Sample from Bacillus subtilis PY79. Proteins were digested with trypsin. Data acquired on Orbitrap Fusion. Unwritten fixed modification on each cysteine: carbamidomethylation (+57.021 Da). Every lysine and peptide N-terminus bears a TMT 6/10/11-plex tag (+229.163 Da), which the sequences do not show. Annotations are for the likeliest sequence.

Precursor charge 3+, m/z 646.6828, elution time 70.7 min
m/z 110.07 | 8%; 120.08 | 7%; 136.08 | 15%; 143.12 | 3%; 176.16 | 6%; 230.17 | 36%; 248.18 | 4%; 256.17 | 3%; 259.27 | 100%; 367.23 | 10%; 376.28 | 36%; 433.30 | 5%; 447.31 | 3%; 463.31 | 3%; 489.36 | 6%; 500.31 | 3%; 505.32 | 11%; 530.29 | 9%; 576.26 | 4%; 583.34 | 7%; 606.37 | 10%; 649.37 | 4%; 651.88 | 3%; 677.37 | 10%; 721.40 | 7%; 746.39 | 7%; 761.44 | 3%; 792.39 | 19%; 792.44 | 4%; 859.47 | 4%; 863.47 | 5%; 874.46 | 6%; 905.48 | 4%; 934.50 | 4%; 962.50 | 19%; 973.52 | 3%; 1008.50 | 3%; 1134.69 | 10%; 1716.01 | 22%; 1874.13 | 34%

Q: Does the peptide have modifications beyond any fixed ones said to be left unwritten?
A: Yes, specifically deamidation on N4.

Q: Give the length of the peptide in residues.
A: 13 residues.

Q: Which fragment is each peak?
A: 110.07 = immonium H | 120.08 = immonium F | 136.08 = immonium Y | 230.17 = tag ion | 256.17 = int(IAA) | 367.23 = b1 | 376.28 = y1 | 505.32 = y2 | 530.29 = b2 | 606.37 = y3 | 649.37 = a3 | 677.37 = b3 | 721.40 = y4 | 792.39 = b4 | 792.44 = y5 | 863.47 = y6 | 905.48 = b5 | 934.50 = a6 | 962.50 = b6

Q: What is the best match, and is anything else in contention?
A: HYFN[Deamidated]IGIAADTEK (confidence 99%)